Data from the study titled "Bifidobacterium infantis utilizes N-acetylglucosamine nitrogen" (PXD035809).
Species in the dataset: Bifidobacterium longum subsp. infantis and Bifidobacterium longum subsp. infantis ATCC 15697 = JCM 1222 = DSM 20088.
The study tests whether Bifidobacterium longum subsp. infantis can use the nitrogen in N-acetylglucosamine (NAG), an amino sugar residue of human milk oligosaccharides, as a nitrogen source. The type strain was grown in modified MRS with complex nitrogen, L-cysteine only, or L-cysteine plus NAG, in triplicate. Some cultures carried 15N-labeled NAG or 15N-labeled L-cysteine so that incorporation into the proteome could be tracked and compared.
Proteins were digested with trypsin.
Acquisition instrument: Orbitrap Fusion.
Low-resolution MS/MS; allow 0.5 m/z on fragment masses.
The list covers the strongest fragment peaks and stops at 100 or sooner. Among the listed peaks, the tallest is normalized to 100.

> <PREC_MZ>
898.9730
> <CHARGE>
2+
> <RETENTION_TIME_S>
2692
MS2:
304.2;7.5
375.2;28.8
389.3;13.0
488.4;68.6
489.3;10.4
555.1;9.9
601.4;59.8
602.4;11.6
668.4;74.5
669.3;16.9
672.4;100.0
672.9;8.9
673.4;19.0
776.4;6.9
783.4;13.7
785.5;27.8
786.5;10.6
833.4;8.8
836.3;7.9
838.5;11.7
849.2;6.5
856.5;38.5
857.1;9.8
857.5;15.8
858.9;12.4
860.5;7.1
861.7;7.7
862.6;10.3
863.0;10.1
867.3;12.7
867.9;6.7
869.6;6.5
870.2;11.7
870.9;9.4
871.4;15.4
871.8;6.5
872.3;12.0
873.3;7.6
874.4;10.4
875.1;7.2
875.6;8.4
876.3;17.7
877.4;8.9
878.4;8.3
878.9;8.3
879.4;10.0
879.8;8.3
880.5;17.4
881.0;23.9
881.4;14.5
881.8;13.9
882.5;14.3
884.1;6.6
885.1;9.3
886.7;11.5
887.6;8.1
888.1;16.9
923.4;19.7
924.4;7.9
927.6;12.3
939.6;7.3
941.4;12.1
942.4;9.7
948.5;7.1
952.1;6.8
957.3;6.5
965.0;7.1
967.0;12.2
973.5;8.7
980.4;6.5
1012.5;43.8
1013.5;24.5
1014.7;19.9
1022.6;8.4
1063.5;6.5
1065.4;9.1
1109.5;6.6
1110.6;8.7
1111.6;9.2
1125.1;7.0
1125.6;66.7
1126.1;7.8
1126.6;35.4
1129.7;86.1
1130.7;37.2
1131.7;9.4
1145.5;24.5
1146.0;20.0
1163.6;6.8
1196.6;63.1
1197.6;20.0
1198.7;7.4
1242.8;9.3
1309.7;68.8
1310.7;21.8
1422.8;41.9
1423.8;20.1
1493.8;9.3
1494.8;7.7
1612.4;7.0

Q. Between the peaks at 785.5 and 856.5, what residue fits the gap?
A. A residue mass of 71.0, that of alanine (A), matches the observed gap of 71.0.

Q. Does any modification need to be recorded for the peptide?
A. Yes. Mods: cyclisation to pyroglutamate on the N-terminus.

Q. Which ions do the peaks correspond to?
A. 304.2 -> y2 +ER; 375.2 -> y3 +A; 488.4 -> y4 +L; 601.4 -> y5 +L; 672.4 -> y6 +A; 785.5 -> y7 +I; 856.5 -> y8 +A; 927.6 -> y9 +A; 1014.7 -> y10 +S; 1129.7 -> y11 +D; 1242.8 -> y12 +I; 555.1 -> b5; 668.4 -> b6 +I; 783.4 -> b7 +D; 941.4 -> b9 +SA; 1012.5 -> b10 +A; 1125.6 -> b11 +I; 1196.6 -> b12 +A; 1309.7 -> b13 +L; 1422.8 -> b14 +L; 1493.8 -> b15 +A; 838.5 -> y8-18; 1111.6 -> y11-18; 923.4 -> b9-18; 489.3 -> y4 M+1; 602.4 -> y5 M+1; 669.3 -> b6 M+1; 786.5 -> y7 M+1; 1013.5 -> b10 M+1; 1130.7 -> y11 M+1; 1197.6 -> b12 M+1; 1310.7 -> b13 M+1; 1423.8 -> b14 M+1; 1494.8 -> b15 M+1

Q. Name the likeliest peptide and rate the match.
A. [Gln->pyro-Glu]-QTIDNIDSAAIALLAER
Chance of being right: 0.99